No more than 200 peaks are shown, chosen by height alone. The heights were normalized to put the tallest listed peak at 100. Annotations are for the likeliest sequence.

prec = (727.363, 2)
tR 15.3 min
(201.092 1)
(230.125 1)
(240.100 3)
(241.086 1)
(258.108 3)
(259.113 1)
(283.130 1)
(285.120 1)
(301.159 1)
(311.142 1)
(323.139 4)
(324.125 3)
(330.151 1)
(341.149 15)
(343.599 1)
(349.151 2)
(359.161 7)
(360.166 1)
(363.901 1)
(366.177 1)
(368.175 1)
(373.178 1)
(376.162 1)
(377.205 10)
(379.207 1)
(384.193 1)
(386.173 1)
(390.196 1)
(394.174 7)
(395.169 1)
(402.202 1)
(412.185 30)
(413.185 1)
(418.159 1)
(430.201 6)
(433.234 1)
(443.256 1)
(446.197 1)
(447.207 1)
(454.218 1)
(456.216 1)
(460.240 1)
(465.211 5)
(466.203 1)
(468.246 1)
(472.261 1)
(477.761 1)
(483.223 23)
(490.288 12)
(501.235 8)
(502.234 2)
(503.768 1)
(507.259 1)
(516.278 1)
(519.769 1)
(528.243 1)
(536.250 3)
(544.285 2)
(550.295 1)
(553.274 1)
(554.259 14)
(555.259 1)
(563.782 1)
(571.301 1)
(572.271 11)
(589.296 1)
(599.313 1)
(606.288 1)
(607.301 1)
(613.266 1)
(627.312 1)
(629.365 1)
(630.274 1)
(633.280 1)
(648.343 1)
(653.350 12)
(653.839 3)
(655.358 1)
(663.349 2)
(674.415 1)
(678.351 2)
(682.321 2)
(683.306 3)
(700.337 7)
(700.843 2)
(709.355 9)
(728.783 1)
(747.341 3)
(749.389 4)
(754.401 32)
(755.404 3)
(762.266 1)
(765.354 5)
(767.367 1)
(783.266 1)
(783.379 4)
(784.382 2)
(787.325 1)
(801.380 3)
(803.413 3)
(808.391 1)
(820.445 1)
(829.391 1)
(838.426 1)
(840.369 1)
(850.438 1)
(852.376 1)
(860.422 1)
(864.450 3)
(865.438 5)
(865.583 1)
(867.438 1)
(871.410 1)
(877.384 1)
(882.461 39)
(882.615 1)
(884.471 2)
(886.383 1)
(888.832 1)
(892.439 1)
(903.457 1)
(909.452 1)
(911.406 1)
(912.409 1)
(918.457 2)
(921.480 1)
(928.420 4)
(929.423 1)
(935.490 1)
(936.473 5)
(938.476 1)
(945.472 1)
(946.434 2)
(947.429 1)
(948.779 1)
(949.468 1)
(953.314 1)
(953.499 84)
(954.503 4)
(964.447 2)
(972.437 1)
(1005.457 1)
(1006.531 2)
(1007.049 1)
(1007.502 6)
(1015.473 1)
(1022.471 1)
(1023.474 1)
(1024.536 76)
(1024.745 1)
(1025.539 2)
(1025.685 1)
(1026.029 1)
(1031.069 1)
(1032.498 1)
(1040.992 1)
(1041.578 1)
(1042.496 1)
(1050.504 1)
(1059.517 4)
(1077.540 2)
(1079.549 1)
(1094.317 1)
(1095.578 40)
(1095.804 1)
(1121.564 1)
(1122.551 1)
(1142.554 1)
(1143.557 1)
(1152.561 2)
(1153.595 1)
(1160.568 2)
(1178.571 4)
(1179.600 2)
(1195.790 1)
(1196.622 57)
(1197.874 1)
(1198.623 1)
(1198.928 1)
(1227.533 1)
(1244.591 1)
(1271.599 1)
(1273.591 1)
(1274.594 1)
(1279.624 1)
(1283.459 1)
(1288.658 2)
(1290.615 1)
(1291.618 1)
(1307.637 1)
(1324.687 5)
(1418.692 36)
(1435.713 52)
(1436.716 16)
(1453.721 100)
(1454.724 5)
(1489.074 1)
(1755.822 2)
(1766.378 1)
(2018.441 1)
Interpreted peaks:
240.100 b2-H2O
241.086 b2-NH3
258.108 b2
259.113 b2 isotope
341.149 b3-H2O
359.161 b3
360.166 b3 isotope
377.205 y3
402.202 a4
412.185 b4-H2O
413.185 b4-H2O isotope
430.201 b4
468.246 y8-H2O++
483.223 b5-H2O
490.288 y4
501.235 b5
502.234 b5 isotope
503.768 y9-H2O++
554.259 b6-H2O
555.259 b6-H2O isotope
572.271 b6
653.350 y5
653.839 y12-H2O++
682.321 b7-H2O
683.306 b7-NH3
700.337 b7
754.401 y6
755.404 y6 isotope
783.379 b8-H2O
784.382 b8-H2O isotope
801.380 b8
864.450 y7-H2O
865.438 y7-NH3
882.461 y7
935.490 y8-H2O
936.473 y8-NH3
946.434 b9-H2O
947.429 b9-H2O isotope
953.499 y8
954.503 y8 isotope
964.447 b9
1006.531 y9-H2O
1007.502 y9-NH3
1024.536 y9
1025.539 y9 isotope
1059.517 b10-H2O
1077.540 b10
1095.578 y10
1160.568 b11-H2O
1178.571 b11
1179.600 y11-NH3
1196.622 y11
1279.624 a12
1290.615 b12-NH3
1291.618 b12-NH3 isotope
1307.637 b12
1324.687 y12
1453.721 precursor
1454.724 precursor isotope
Ranking:
* EQTAAAQTYLTEK | 99%
Formula: C62H100N16O24 | Theoretical neutral mass: 1452.7096 Da | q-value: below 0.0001 | Precursor neutral mass: 1452.711 Da | Residues whose order the peaks leave open: none

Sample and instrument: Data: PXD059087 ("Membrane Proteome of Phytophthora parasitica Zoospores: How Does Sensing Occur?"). The sample analysed here came from Phytophthora nicotianae. The study asks which membrane proteins of Phytophthora parasitica zoospores could mediate environmental sensing, and whether they are polarized between flagella and cell body. Flagella and cell bodies were separated by vortexing, enriched for membrane proteins, gel-fractionated into bands and analysed by label-free LC-MS/MS in four biological replicates per fraction. Recorded for this sample: material: zoospore flagella membrane fraction; time: zoospore stage; medium: V8 liquid medium, then 2% water agar for 7 days, zoospores released in water; extract: membrane-enriched (Mem-PER), SDS-PAGE gel band in-gel tryptic digest. The digest was prepared with trypsin. What were the spectra measured on? timsTOF Pro.